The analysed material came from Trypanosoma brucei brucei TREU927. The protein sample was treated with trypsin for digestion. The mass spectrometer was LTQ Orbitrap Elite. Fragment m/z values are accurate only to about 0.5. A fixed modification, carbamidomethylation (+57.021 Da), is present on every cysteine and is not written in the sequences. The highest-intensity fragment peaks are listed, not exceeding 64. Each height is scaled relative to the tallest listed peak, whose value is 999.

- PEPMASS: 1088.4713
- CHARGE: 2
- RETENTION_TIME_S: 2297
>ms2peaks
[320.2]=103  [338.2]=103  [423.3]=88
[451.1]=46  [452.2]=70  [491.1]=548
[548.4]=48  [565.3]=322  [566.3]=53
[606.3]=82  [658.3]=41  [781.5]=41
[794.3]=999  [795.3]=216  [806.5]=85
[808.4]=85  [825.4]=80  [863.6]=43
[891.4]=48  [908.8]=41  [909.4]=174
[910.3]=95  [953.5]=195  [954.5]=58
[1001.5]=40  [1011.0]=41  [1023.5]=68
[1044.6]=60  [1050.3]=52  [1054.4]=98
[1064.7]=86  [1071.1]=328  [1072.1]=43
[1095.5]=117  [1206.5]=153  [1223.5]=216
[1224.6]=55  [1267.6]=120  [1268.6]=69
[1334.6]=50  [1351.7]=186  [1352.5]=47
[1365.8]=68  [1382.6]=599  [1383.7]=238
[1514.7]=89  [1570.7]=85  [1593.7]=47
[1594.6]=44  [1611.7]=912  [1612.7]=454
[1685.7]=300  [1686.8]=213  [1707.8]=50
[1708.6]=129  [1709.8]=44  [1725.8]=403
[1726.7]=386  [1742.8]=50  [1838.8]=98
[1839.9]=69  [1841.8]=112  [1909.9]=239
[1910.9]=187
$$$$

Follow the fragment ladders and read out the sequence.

With m/z 1088.4713 and charge 2+, the precursor has a neutral mass of 2174.928 Da.

Stepping through the y ions from the C-terminus, beginning from water plus a proton (19.018):
y 491.1: +472.1 = a gap of unknown composition
y 606.3: +115.2 = D
y 794.3: +188.0 = possibly G + M, or S + T (order not shown)
y 909.4: +115.1 = D
y 1095.5: +186.1 = W
y 1223.5: +128.0 = K/Q
y 1351.7: +128.2 = K/Q
y 1514.7: +163.0 = Y
y 1611.7: +97.0 = P
y 1725.8: +114.1 = N
y 1838.8: +113.0 = L/I
y 1909.9: +71.1 = A
From the last y ion to the intact peptide (MH+): 266.0 = possibly E + H (order not shown)

Reading from the N-terminal end, the b series starts at a proton (1.007):
b 338.2: +337.2 = a gap of unknown composition
b 565.3: +227.1 = possibly A + R, or K/Q + V, or L/I + N (order not shown)
b 825.4: +260.1 = possibly E + M, or F + L/I, or L/I + M(+15.99), or P + Y (order not shown)
b 953.5: +128.1 = K/Q
b 1267.6: +314.1 = possibly K/Q + W (order not shown)
b 1382.6: +115.0 = D
b 1570.7: +188.1 = possibly G + M, or S + T (order not shown)
b 1685.7: +115.0 = D
b 1742.8: +57.1 = G
b 1841.8: +99.0 = V
From: last b ion; to: whole peptide (MH+ - H2O); difference: 316.1 = possibly C(+57.02) + R (order not shown)

Partial sequence: [266.0]ALNPY(K/Q)(K/Q)WD[188.1]DGV[316.1]. Each L may be isoleucine.

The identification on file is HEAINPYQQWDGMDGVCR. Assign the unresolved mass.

HE accounts for the 266.0 gap (calc. 266.102).
GM accounts for the 188.1 gap (calc. 188.062).
C[Carbamidomethyl]R accounts for the 316.1 gap (calc. 316.132).
Calculated mass 2174.926 Da; observed 2174.928 Da.

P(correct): 99%
Fragment annotation: [(491.1, "y(4)+"), (606.3, "y(5)+ +D"), (794.3, "y(7)+ +GM"), (909.4, "y(8)+ +D"), (1095.5, "y(9)+ +W"), (1223.5, "y(10)+ +Q"), (1351.7, "y(11)+ +Q"), (1514.7, "y(12)+ +Y"), (1611.7, "y(13)+ +P"), (806.5, "y(13)++"), (1725.8, "y(14)+ +N"), (863.6, "y(14)++"), (1838.8, "y(15)+ +I"), (1909.9, "y(16)+ +A"), (338.2, "b(3)+ +HEA"), (565.3, "b(5)+ +IN"), (825.4, "b(7)+ +PY"), (953.5, "b(8)+ +Q"), (1267.6, "b(10)+ +QW"), (1382.6, "b(11)+ +D"), (1570.7, "b(13)+ +GM"), (1685.7, "b(14)+ +D"), (1742.8, "b(15)+ +G"), (1841.8, "b(16)+ +V"), (1001.5, "b(17)++ +C"), (891.4, "y(8)-H2O+"), (1206.5, "y(10)-NH3+"), (1334.6, "y(11)-NH3+"), (1593.7, "y(13)-H2O+"), (1707.8, "y(14)-H2O+"), (1708.6, "y(14)-NH3+"), (1011.0, "y(17)-H2O++"), (320.2, "b(3)-H2O+"), (808.4, "b(7)-NH3+"), (1365.8, "b(11)-NH3+"), (423.3, "a(4)+"), (566.3, "b(5)+ iso1"), (795.3, "y(7)+ iso1"), (910.3, "y(8)+ iso1"), (954.5, "b(8)+ iso1"), (1224.6, "y(10)+ iso1"), (1268.6, "b(10)+ iso1"), (1352.5, "y(11)+ iso1"), (1383.7, "b(11)+ iso1"), (1612.7, "y(13)+ iso1"), (1686.8, "b(14)+ iso1"), (1709.8, "y(14)-NH3+ iso1"), (1726.7, "y(14)+ iso1"), (1839.9, "y(15)+ iso1"), (1910.9, "y(16)+ iso1")]